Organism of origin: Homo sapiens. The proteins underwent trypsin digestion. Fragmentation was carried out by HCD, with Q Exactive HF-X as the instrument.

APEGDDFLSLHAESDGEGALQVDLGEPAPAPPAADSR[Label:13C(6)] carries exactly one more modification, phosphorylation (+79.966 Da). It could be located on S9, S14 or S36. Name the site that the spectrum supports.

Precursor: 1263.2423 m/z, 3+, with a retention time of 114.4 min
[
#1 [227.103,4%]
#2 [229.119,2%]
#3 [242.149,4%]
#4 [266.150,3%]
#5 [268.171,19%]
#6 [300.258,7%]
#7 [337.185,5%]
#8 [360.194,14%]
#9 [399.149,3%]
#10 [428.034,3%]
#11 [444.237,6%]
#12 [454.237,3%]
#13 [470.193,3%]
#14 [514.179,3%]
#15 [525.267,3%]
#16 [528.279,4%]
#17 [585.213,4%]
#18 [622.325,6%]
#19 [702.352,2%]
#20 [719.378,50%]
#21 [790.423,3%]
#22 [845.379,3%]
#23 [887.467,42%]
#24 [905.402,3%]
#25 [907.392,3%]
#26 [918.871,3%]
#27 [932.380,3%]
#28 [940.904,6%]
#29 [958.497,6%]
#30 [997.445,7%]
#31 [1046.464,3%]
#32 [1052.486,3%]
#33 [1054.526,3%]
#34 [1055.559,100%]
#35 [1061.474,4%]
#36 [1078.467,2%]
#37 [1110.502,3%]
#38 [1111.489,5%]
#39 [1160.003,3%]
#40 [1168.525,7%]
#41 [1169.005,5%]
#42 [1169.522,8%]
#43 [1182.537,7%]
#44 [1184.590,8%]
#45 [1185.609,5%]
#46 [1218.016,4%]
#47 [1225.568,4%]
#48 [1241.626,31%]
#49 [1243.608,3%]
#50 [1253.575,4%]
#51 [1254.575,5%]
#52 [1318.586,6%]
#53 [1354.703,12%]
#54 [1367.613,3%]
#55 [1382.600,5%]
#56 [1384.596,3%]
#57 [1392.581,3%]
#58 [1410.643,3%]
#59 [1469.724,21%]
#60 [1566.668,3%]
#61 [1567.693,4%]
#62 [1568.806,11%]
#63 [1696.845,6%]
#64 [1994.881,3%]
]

The modification is on S14: APEGDDFLSLHAES[Phospho]DGEGALQVDLGEPAPAPPAADSR[Label:13C(6)]. S14 accounts for b11 at 1182.537 and b13 at 1382.600, which S9 cannot do. Compatible with y7 at 719.378, y9 at 887.467 and y11 at 1055.559: S14. Not compatible: S36.

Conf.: confident, 98%
Annotated peaks: 268.171 y2, 454.237 y4, 525.267 y5, 622.325 y6, 719.378 y7, 360.194 y7++, 790.423 y8, 887.467 y9, 444.237 y9++, 958.497 y10, 1055.559 y11, 528.279 y11++, 1184.590 y12, 1241.626 y13, 1354.703 y14, 1469.724 y15, 1568.806 y16, 1696.845 y17, 470.193 b5, 585.213 b6, 845.379 b8, 1182.537 b11, 1253.575 b12, 1382.600 b13, 1160.003 b22++, 702.352 y7-NH3, 1566.668 b15-H3PO4, 940.904 b19-H3PO4++, 997.445 b20-H3PO4++, 1061.474 b21-H3PO4++, 1168.525 b23-H3PO4++, 227.103 PE internal, 229.119 DL internal, 242.149 LQ internal, 266.150 PAP internal, 337.185 PAPA internal, 399.149 PEGD internal, 514.179 PEGDD internal, 1254.575 b12 isotope